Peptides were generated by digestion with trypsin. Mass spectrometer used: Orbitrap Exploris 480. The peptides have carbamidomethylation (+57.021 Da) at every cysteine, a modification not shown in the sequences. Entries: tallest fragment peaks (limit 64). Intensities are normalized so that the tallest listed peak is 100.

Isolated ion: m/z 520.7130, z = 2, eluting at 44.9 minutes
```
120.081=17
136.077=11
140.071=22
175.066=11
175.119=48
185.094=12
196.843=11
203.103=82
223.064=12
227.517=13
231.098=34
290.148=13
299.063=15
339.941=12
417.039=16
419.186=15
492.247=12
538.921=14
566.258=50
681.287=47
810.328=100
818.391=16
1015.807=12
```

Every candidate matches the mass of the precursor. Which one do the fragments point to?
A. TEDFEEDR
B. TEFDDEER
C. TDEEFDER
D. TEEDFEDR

D
In terms of matched b and y ions, the counts are 5 for A, 3 for B, 3 for C and 7 for D.

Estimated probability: 0.99
Fragment ions: {"120.081": "Imm-F", "175.119": "y1+", "203.103": "a2+", "231.098": "b2+", "290.148": "y2+", "419.186": "y3+", "566.258": "y4+", "681.287": "y5+", "810.328": "y6+"}